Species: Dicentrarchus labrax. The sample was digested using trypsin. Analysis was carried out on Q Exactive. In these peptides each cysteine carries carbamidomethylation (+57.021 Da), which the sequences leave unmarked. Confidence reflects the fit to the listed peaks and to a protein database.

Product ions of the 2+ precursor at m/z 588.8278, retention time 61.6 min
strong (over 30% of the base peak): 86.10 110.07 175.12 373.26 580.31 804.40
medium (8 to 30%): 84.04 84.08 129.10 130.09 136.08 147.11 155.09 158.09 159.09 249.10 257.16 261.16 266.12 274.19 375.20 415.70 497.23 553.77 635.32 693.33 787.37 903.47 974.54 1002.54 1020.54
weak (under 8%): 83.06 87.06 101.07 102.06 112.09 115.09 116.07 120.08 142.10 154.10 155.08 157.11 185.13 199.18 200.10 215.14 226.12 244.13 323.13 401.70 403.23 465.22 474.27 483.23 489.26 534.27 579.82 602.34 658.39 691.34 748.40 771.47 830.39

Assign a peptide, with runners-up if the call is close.
  RGFQLSDVVR (0.99)

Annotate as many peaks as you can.
84.04 (imm(Q-NH3)), 86.10 (imm(L/I)), 101.07 (imm(Q)), 112.09 (imm(R-NH3)), 120.08 (imm(F)), 157.11 (y1-H2O), 158.09 (y1-NH3), 175.12 (y1), 257.16 (y2-NH3), 274.19 (y2), 373.26 (y3), 489.26 (b4), 579.82 (precursor-H2O++), 580.31 (precursor-NH3++), 602.34 (b5), 787.37 (b7-NH3), 804.40 (b7), 903.47 (b8), 974.54 (a9), 1002.54 (b9), 1020.54 (y9)